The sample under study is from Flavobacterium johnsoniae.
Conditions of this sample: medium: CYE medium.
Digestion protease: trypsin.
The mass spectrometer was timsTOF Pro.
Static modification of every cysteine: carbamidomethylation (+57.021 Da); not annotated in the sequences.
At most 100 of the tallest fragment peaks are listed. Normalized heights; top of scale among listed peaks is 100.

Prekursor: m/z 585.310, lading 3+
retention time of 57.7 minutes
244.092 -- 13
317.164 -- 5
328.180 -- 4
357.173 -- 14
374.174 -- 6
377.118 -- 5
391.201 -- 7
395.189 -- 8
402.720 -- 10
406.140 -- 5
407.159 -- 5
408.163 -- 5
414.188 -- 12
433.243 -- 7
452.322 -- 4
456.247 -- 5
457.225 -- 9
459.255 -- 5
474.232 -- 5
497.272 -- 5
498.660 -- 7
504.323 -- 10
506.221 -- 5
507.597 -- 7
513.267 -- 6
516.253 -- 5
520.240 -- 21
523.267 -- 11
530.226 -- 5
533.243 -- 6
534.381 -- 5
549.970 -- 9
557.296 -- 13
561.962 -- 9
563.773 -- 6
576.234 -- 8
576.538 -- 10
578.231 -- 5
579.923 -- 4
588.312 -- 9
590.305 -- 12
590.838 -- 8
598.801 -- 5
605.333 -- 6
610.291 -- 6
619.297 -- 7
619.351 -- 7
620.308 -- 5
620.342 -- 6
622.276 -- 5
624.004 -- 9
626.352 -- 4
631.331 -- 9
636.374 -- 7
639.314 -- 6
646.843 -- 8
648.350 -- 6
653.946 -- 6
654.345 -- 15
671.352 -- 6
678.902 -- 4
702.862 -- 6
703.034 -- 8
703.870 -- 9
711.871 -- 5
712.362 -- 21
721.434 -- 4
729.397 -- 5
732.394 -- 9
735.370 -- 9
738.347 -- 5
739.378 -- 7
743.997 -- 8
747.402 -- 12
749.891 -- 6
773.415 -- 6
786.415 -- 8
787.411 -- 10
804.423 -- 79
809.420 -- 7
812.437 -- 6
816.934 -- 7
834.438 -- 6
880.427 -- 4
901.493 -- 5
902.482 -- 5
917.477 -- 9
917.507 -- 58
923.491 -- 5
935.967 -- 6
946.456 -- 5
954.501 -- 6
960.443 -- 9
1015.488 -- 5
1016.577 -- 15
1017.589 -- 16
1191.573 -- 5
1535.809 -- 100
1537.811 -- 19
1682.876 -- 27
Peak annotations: 391.201 int QYV; 402.720 y7²⁺; 407.159 int DQY; 433.243 int YVIG; 459.255 y8²⁺; 520.240 int LDQY; 702.862 y12-H2O²⁺; 711.871 y12²⁺; 729.397 y6-H2O; 738.347 b6; 747.402 y6; 786.415 y7-H2O; 804.423 y7; 917.507 y8; 1016.577 y9; 1017.589 y9+i; 1535.809 y13; 1682.876 y14
Candidate sequences:
1) AFLDQYVIGQDQTKK [99%]
Calculated mass: 1752.9046 Da | Explained intensity: 39% | Protein's organism: Flavobacterium johnsoniae | Neutral mass: 1752.908 Da